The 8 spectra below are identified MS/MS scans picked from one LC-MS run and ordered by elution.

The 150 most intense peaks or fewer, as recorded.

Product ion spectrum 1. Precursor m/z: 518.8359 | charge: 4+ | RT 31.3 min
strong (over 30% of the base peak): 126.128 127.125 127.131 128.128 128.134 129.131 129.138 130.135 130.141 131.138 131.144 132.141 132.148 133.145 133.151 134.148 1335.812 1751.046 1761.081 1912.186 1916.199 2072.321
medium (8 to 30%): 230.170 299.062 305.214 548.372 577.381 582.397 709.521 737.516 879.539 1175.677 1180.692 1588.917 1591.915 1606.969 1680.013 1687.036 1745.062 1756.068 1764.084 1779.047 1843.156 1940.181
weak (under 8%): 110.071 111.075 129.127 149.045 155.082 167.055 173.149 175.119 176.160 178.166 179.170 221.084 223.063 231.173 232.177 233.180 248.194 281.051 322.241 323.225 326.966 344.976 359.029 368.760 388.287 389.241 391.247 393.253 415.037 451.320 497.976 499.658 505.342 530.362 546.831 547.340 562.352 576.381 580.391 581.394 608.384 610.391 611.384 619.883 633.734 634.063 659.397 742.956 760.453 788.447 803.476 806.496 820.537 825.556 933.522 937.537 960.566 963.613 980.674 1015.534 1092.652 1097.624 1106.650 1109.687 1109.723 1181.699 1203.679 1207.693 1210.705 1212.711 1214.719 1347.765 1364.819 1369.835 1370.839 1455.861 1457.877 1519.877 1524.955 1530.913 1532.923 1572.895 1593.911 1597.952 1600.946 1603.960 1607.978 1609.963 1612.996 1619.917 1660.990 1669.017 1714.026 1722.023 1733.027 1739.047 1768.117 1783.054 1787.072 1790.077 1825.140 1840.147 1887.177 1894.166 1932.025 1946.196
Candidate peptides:
- [TMTpro]-K[TMTpro]PEEK[TMTpro]PK[TMTpro] (90%)
Elemental formula: C70[13C]28H166N14[15N]8O24
Matched peaks: y1 (451.320) | y2 (548.372) | y3 (980.674) | y4 (1109.723) | y5++ (619.883) | y6 (1335.812) | b1 (737.516) | b3 (963.613) | b4 (1092.652) | b4++ (546.831) | b5 (1524.955) | y2-H2O (530.362) | a1 (709.521) | prec (2072.321) | tag ion (305.214) | reporter (126.128) | reporter (127.125) | reporter (127.131) | reporter (128.128) | reporter (128.134) | reporter (129.127) | reporter (129.131) | reporter (129.138) | reporter (130.135) | reporter (130.141) | reporter (131.138) | reporter (131.144) | reporter (132.141) | reporter (132.148) | reporter (133.145) | reporter (133.151) | reporter (134.148)

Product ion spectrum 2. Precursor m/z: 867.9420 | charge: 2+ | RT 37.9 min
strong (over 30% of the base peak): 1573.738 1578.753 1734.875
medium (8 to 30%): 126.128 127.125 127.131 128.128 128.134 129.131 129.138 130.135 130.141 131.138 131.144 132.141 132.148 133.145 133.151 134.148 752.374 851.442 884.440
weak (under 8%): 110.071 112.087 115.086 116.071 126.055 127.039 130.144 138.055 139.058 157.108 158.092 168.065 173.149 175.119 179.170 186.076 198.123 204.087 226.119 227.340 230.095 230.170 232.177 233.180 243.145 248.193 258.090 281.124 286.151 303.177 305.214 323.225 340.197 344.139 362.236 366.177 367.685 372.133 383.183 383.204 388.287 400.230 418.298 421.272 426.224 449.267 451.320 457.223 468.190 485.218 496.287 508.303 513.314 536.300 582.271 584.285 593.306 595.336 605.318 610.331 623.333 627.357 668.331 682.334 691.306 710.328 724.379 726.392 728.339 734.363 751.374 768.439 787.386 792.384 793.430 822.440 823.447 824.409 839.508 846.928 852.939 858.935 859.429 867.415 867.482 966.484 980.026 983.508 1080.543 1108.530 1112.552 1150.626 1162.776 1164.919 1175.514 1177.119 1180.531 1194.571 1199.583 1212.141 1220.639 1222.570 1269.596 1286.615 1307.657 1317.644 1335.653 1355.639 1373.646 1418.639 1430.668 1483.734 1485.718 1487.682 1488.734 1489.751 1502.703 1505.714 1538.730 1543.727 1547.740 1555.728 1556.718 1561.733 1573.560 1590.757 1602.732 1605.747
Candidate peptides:
- [TMTpro]-GSSSEVPC[Carbamidomethyl]NLPQR (99%)
Elemental formula: C65[13C]7H120N20[15N]2O25S | Species: Rattus norvegicus
Matched peaks: y1 (175.119) | y2 (303.177) | y3 (400.230) | y4 (513.314) | y5 (627.357) | y6 (787.386) | y7 (884.440) | y8 (983.508) | y9 (1112.552) | y10 (1199.583) | y11 (1286.615) | y12 (1373.646) | b1 (362.236) | b2 (449.267) | b3 (536.300) | b4 (623.333) | b5 (752.374) | b6 (851.442) | b8 (1108.530) | b9 (1222.570) | b10 (1335.653) | y1-H2O (157.108) | y1-NH3 (158.092) | y2-NH3 (286.151) | y3-NH3 (383.204) | y4-NH3 (496.287) | y5-NH3 (610.331) | y8-NH3 (966.484) | y11-NH3 (1269.596) | y12-H2O (1355.639) | b4-H2O (605.318) | b5-H2O (734.363) | b10-H2O (1317.644) | b12-NH3 (1543.727) | a2 (421.272) | a3 (508.303) | a4 (595.336) | a5 (724.379) | a6 (823.447) | a9 (1194.571) | a10 (1307.657) | prec-H2O++ (858.935) | prec (1734.875) | internal-PC[Carbamidomethyl]N (372.133) | internal-PC[Carbamidomethyl]NL (485.218) | internal-PC[Carbamidomethyl]NLP (582.271) | internal-PC[Carbamidomethyl]NLPQ (710.328) | imm R-NH3 (112.087) | tag ion (305.214) | reporter (126.128) | reporter (127.125) | reporter (127.131) | reporter (128.128) | reporter (128.134) | reporter (129.131) | reporter (129.138) | reporter (130.135) | reporter (130.141) | reporter (130.144) | reporter (131.138) | reporter (131.144) | reporter (132.141) | reporter (132.148) | reporter (133.145) | reporter (133.151) | reporter (134.148)

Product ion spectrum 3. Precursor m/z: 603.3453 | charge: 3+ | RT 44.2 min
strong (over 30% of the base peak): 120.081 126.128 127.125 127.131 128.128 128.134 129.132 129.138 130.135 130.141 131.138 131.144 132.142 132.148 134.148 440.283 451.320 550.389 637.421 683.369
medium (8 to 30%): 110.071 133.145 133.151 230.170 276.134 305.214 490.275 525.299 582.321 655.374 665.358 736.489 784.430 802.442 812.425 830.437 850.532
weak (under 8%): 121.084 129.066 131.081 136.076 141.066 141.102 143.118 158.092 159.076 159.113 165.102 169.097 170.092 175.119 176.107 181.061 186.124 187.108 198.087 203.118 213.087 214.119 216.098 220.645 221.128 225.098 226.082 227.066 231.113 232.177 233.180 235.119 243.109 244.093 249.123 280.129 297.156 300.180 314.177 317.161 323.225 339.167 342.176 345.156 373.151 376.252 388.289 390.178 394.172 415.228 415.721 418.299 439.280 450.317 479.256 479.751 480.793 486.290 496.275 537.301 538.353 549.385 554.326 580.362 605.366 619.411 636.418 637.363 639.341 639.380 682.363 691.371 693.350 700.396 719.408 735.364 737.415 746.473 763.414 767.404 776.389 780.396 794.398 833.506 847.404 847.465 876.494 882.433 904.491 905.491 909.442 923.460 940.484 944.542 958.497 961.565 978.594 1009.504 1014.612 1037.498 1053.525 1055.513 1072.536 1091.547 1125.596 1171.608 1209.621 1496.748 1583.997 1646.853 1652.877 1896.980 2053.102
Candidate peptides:
- [TMTpro]-YGGTFQNVSVK[TMTpro] (99%)
Elemental formula: C70[13C]14H132N16[15N]4O23 | Species: Rattus norvegicus
Matched peaks: y1 (451.320) | y2 (550.389) | y3 (637.421) | y4 (736.489) | y5 (850.532) | y6 (978.594) | b2 (525.299) | b3 (582.321) | b4 (683.369) | b5 (830.437) | b6 (958.497) | b7 (1072.536) | b8 (1171.608) | y3-H2O (619.411) | y5-NH3 (833.506) | y6-NH3 (961.565) | y6-H2O++ (480.793) | b4-H2O (665.358) | b5-H2O (812.425) | b6-H2O (940.484) | b7-NH3 (1055.513) | a1 (440.283) | a3 (554.326) | a4 (655.374) | a5 (802.442) | internal-GT-CO (131.081) | internal-GT-H2O (141.066) | internal-GT (159.076) | internal-VS-CO (159.113) | internal-VS-H2O (169.097) | internal-NV-CO (186.124) | internal-VS (187.108) | internal-GGT-H2O (198.087) | internal-NV (214.119) | internal-GGT (216.098) | internal-TF-CO (221.128) | internal-TF-H2O (231.113) | internal-QN (243.109) | internal-TF (249.123) | internal-FQ (276.134) | internal-QNV (342.176) | internal-FQN (390.178) | imm F (120.081) | imm Y (136.076) | tag ion (305.214) | reporter (126.128) | reporter (127.125) | reporter (127.131) | reporter (128.128) | reporter (128.134) | reporter (129.132) | reporter (129.138) | reporter (130.135) | reporter (130.141) | reporter (131.138) | reporter (131.144) | reporter (132.142) | reporter (132.148) | reporter (133.145) | reporter (133.151) | reporter (134.148) | imm F isotope (121.084)

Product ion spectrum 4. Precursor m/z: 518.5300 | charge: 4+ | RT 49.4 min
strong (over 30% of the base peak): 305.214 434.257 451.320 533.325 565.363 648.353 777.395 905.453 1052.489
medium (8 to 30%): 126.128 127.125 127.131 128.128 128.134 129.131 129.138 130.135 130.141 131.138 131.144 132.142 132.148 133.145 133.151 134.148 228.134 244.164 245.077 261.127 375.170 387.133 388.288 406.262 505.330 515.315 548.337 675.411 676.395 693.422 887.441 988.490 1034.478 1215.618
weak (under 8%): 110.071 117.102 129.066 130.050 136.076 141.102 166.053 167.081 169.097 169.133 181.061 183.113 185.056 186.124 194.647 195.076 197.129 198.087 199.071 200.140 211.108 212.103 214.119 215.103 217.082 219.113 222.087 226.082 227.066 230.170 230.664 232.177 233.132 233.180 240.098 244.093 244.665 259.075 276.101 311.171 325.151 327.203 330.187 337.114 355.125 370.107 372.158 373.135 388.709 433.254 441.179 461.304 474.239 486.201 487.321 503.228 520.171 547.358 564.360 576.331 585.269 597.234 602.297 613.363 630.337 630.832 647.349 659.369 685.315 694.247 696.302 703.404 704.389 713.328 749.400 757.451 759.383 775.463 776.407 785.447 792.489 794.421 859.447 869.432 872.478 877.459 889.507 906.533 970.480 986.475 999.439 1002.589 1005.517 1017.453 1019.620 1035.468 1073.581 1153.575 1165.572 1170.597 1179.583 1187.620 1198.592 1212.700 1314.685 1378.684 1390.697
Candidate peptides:
- [TMTpro]-EVDEQM[Oxidation]LNVQNK[TMTpro] (99%)
Elemental formula: C75[13C]14H149N19[15N]4O30S
Matched peaks: y1 (451.320) | y2 (565.363) | y3 (693.422) | y4 (792.489) | y5 (906.533) | y6 (1019.620) | b1 (434.257) | b2 (533.325) | b3 (648.353) | b4 (777.395) | b5 (905.453) | b6 (1052.489) | b7 (1165.572) | b9 (1378.684) | y2-NH3 (548.337) | y3-H2O (675.411) | y3-NH3 (676.395) | y4-NH3 (775.463) | y5-NH3 (889.507) | y6-NH3 (1002.589) | b2-H2O (515.315) | b3-H2O (630.337) | b4-H2O (759.383) | b5-H2O (887.441) | b6-CH4SO (988.490) | b6-H2O (1034.478) | b6-NH3 (1035.468) | b8-CH4SO (1215.618) | b9-CH4SO (1314.685) | a1 (406.262) | a2 (505.330) | a4 (749.400) | a5 (877.459) | internal-NV-CO (186.124) | internal-LN-CO (200.140) | internal-NV (214.119) | internal-VD (215.103) | internal-DE-CO (217.082) | internal-DE-H2O (227.066) | internal-LN (228.134) | internal-M[Oxidation]L-CO (233.132) | internal-DE (245.077) | internal-M[Oxidation]L (261.127) | internal-QM[Oxidation] (276.101) | internal-LNV (327.203) | internal-DEQ-H2O (355.125) | internal-DEQ (373.135) | internal-M[Oxidation]LN (375.170) | internal-M[Oxidation]LNV (474.239) | internal-QM[Oxidation]LN (503.228) | internal-DEQM[Oxidation] (520.171) | tag ion (305.214) | reporter (126.128) | reporter (127.125) | reporter (127.131) | reporter (128.128) | reporter (128.134) | reporter (129.131) | reporter (129.138) | reporter (130.135) | reporter (130.141) | reporter (131.138) | reporter (131.144) | reporter (132.142) | reporter (132.148) | reporter (133.145) | reporter (133.151) | reporter (134.148)

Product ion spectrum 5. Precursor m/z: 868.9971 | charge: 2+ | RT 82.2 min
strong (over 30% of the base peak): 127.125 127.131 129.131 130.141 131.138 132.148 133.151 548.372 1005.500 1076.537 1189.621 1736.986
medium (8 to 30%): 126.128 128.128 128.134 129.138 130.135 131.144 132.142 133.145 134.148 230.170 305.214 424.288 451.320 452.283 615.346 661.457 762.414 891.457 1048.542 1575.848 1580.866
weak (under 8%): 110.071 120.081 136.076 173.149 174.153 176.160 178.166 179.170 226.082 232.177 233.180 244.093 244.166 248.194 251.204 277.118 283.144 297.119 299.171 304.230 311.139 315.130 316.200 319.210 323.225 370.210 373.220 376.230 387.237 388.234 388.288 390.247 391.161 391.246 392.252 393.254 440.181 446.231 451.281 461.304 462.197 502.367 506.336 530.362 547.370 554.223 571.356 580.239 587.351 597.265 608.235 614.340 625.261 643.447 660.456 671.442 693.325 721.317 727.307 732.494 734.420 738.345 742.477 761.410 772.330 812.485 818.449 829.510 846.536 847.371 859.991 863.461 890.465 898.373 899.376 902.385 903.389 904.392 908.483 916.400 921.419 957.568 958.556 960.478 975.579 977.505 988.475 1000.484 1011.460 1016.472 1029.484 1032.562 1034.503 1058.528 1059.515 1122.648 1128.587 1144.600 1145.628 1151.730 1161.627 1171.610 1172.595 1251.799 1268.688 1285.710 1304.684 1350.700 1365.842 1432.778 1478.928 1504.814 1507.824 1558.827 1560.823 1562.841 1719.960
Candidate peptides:
- [TMTpro]-FYFENALPK[TMTpro] (99%)
Elemental formula: C72[13C]14H127N13[15N]4O20 | Species: Rattus norvegicus
Matched peaks: y1 (451.320) | y2 (548.372) | y3 (661.457) | y4 (732.494) | y5 (846.536) | y6 (975.579) | y7 (1122.648) | y8 (1285.710) | b1 (452.283) | b2 (615.346) | b3 (762.414) | b4 (891.457) | b5 (1005.500) | b6 (1076.537) | b7 (1189.621) | y2-H2O (530.362) | y3-H2O (643.447) | y5-NH3 (829.510) | y6-H2O (957.568) | y6-NH3 (958.556) | b5-NH3 (988.475) | b6-H2O (1058.528) | b6-NH3 (1059.515) | b7-H2O (1171.610) | b7-NH3 (1172.595) | a1 (424.288) | a2 (587.351) | a3 (734.420) | a4 (863.461) | a5 (977.505) | a6 (1048.542) | a7 (1161.627) | prec-H2O++ (859.991) | prec (1736.986) | internal-EN-H2O (226.082) | internal-EN (244.093) | internal-FE (277.118) | internal-YF-CO (283.144) | internal-ENA-H2O (297.119) | internal-NAL (299.171) | internal-YF (311.139) | internal-ENA (315.130) | internal-FEN (391.161) | internal-YFE (440.181) | internal-FENA (462.197) | internal-YFEN (554.223) | imm F (120.081) | imm Y (136.076) | tag ion (305.214) | reporter (126.128) | reporter (127.125) | reporter (127.131) | reporter (128.128) | reporter (128.134) | reporter (129.131) | reporter (129.138) | reporter (130.135) | reporter (130.141) | reporter (131.138) | reporter (131.144) | reporter (132.142) | reporter (132.148) | reporter (133.145) | reporter (133.151) | reporter (134.148)

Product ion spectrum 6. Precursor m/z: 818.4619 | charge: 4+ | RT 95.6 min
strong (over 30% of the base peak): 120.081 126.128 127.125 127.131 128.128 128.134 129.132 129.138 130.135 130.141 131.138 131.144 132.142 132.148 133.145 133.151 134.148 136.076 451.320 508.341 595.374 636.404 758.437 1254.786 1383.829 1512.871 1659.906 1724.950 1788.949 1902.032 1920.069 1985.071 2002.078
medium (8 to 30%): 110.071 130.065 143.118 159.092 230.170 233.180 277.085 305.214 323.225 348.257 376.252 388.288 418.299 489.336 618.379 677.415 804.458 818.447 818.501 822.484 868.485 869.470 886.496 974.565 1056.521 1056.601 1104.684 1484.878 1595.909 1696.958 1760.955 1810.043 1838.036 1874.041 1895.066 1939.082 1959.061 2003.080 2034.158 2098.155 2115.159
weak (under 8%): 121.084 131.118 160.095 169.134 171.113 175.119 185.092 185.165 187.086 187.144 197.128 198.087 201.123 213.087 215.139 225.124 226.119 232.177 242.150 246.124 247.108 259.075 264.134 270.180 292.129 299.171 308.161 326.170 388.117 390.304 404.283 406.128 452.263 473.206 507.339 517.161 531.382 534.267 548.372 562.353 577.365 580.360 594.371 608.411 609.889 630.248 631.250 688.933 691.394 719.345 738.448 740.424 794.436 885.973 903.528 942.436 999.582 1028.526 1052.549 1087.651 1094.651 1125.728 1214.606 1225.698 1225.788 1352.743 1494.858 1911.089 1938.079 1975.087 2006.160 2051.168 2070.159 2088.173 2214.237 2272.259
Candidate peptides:
- [TMTpro]-ALFWK[TMTpro]EEM[Oxidation]ELTLVGLQYSGK[TMTpro] (99%)
Elemental formula: C133[13C]21H243N27[15N]6O41S | Species: Rattus norvegicus
Matched peaks: y1 (451.320) | y2 (508.341) | y3 (595.374) | y4 (758.437) | y5 (886.496) | y6 (999.582) | y7 (1056.601) | b1 (376.252) | b2 (489.336) | b3 (636.404) | b4 (822.484) | b5 (1254.786) | b6 (1383.829) | b7 (1512.871) | b8 (1659.906) | b9 (1788.949) | b10 (1902.032) | b14 (2272.259) | y3-H2O (577.365) | y4-H2O (740.424) | y5-H2O (868.485) | y5-NH3 (869.470) | b7-H2O (1494.858) | b8-CH4SO (1595.909) | b9-CH4SO (1724.950) | b9-H2O++ (885.973) | b10-CH4SO (1838.036) | b11-CH4SO (1939.082) | b11-H2O (1985.071) | b12-H2O (2098.155) | a1 (348.257) | a3 (608.411) | a7 (1484.878) | a9 (1760.955) | a10 (1874.041) | internal-GL-CO (143.118) | internal-GL (171.113) | internal-LT-CO (187.144) | internal-LT-H2O (197.128) | internal-LT (215.139) | internal-LQ (242.150) | internal-EM[Oxidation]-H2O (259.075) | internal-QY-CO (264.134) | internal-LVG (270.180) | internal-EM[Oxidation] (277.085) | internal-QY (292.129) | internal-GLQ (299.171) | internal-EEM[Oxidation]-H2O (388.117) | internal-EEM[Oxidation] (406.128) | internal-K[TMTpro]E (562.353) | internal-K[TMTpro]EE (691.394) | imm F (120.081) | imm Y (136.076) | imm W (159.092) | tag ion (305.214) | reporter (126.128) | reporter (127.125) | reporter (127.131) | reporter (128.128) | reporter (128.134) | reporter (129.132) | reporter (129.138) | reporter (130.135) | reporter (130.141) | reporter (131.138) | reporter (131.144) | reporter (132.142) | reporter (132.148) | reporter (133.145) | reporter (133.151) | reporter (134.148) | imm F isotope (121.084) | imm W isotope (160.095)

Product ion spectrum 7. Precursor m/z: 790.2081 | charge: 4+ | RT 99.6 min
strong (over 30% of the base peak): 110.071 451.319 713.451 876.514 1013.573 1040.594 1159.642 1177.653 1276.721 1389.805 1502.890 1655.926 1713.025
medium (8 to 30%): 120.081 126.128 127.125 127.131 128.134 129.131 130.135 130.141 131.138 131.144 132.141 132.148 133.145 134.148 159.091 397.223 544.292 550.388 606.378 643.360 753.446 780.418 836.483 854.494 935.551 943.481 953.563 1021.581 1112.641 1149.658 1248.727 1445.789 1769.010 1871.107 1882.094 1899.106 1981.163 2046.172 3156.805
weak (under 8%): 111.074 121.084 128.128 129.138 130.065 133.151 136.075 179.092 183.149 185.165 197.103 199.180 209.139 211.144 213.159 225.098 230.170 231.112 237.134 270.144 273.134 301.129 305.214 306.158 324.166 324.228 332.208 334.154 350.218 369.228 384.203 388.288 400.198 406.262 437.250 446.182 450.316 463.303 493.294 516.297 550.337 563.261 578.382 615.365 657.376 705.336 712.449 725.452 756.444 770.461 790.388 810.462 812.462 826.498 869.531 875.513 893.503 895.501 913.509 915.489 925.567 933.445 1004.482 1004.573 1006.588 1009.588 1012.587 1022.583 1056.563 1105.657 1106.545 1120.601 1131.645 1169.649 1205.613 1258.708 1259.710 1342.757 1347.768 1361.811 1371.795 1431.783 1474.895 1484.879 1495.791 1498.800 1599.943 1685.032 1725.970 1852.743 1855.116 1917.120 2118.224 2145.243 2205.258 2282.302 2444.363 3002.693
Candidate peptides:
- [TMTpro]-TSLFTVSHVIIPLWFVHYYVK[TMTpro] (99%)
Elemental formula: C144[13C]14H235N29[15N]4O34 | Species: Rattus norvegicus
Matched peaks: y1 (451.319) | y2 (550.388) | y3 (713.451) | y4 (876.514) | y5 (1013.573) | y6 (1112.641) | y7 (1259.710) | y8 (1445.789) | y10 (1655.926) | y11 (1769.010) | y12 (1882.094) | y13 (1981.163) | y14 (2118.224) | y15 (2205.258) | b1 (406.262) | b2 (493.294) | b3 (606.378) | b4 (753.446) | b5 (854.494) | b6 (953.563) | b7 (1040.594) | b8 (1177.653) | b9 (1276.721) | b10 (1389.805) | b11 (1502.890) | b12 (1599.943) | b13 (1713.025) | b14 (1899.106) | b15 (2046.172) | b16 (2145.243) | b17 (2282.302) | b5-H2O (836.483) | b6-H2O (935.551) | b8-H2O (1159.642) | b9-H2O (1258.708) | b10-H2O (1371.795) | b11-H2O (1484.879) | a3 (578.382) | a4 (725.452) | a5 (826.498) | a6 (925.567) | a8 (1149.658) | a9 (1248.727) | a10 (1361.811) | a11 (1474.895) | a13 (1685.032) | a14 (1871.107) | internal-IP-CO (183.149) | internal-VI-CO (185.165) | internal-SH-CO (197.103) | internal-HV-CO (209.139) | internal-IP (211.144) | internal-VI (213.159) | internal-SH (225.098) | internal-HV (237.134) | internal-HY-CO (273.134) | internal-HY (301.129) | internal-WF-CO (306.158) | internal-VSH (324.166) | internal-IIP (324.228) | internal-WF (334.154) | internal-HVI (350.218) | internal-FVH (384.203) | internal-PLW (397.223) | internal-VHY (400.198) | internal-SHVI (437.250) | internal-HVII (463.303) | internal-PLWF (544.292) | internal-VHYY (563.261) | internal-PLWFV (643.360) | internal-PLWFVH (780.418) | imm H (110.071) | imm F (120.081) | imm Y (136.075) | imm W (159.091) | tag ion (305.214) | reporter (126.128) | reporter (127.125) | reporter (127.131) | reporter (128.128) | reporter (128.134) | reporter (129.131) | reporter (129.138) | reporter (130.135) | reporter (130.141) | reporter (131.138) | reporter (131.144) | reporter (132.141) | reporter (132.148) | reporter (133.145) | reporter (133.151) | reporter (134.148) | imm H isotope (111.074) | imm F isotope (121.084)

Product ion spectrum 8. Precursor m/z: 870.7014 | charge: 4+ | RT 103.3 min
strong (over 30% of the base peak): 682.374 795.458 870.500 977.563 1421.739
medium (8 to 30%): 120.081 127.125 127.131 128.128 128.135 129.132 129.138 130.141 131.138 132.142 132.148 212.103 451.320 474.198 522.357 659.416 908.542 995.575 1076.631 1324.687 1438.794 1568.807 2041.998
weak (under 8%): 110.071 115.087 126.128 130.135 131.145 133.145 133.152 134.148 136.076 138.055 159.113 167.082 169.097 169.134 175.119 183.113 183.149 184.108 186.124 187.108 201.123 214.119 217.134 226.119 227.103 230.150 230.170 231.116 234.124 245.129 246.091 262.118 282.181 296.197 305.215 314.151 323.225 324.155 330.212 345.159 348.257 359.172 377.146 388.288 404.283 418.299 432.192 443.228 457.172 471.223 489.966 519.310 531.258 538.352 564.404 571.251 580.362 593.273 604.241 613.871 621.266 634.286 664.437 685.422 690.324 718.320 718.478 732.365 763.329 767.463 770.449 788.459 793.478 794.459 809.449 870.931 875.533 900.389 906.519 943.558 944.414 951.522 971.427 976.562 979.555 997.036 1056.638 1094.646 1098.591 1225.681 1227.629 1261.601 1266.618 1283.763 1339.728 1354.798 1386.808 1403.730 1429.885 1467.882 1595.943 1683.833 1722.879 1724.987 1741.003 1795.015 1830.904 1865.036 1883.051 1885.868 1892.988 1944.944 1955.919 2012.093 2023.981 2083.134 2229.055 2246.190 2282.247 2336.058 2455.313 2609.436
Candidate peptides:
- [TMTpro]-VDYILSVMNVPNFDFPPEFYEHAK[TMTpro] (99%)
Elemental formula: C152[13C]14H241N31[15N]4O44S
Matched peaks: y1 (451.320) | y2 (522.357) | y3 (659.416) | y3++ (330.212) | y4 (788.459) | y5 (951.522) | y6 (1098.591) | y7 (1227.629) | y8 (1324.687) | y9 (1421.739) | y10 (1568.807) | y11 (1683.833) | y12 (1830.904) | y13 (1944.944) | y14 (2041.998) | b1 (404.283) | b2 (519.310) | b3 (682.374) | b4 (795.458) | b5 (908.542) | b6 (995.575) | b7 (1094.646) | b8 (1225.681) | b9 (1339.728) | b10 (1438.794) | y4-H2O (770.449) | y9-H2O (1403.730) | y14-H2O (2023.981) | b6-H2O (977.563) | b7-H2O (1076.631) | a4 (767.463) | internal-SV-CO (159.113) | internal-SV-H2O (169.097) | internal-LS-H2O (183.113) | internal-PN-CO (184.108) | internal-NV-CO (186.124) | internal-SV (187.108) | internal-LS (201.123) | internal-PN (212.103) | internal-NV (214.119) | internal-FP-CO (217.134) | internal-PE (227.103) | internal-VM (231.116) | internal-NF-CO (234.124) | internal-FP (245.129) | internal-MN (246.091) | internal-NF (262.118) | internal-PPE (324.155) | internal-VMN (345.159) | internal-PNF (359.172) | internal-NFD (377.146) | internal-SVMN (432.192) | internal-FPPE (471.223) | internal-PNFD (474.198) | internal-PNFDF (621.266) | internal-PPEFY (634.286) | internal-PNFDFP (718.320) | internal-PPEFYE (763.329) | imm H (110.071) | imm F (120.081) | imm Y (136.076) | tag ion (305.215) | reporter (126.128) | reporter (127.125) | reporter (127.131) | reporter (128.128) | reporter (128.135) | reporter (129.132) | reporter (129.138) | reporter (130.135) | reporter (130.141) | reporter (131.138) | reporter (131.145) | reporter (132.142) | reporter (132.148) | reporter (133.145) | reporter (133.152) | reporter (134.148)

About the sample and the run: Sample species: Rattus norvegicus. The sample: material: hippocampus; time: young adult (8 weeks old at start); tmt mix: ethanol gavage and water gavage rats; fraction: 15. The digestion used trypsin. Tandem mass spectra were obtained on Q Exactive HF.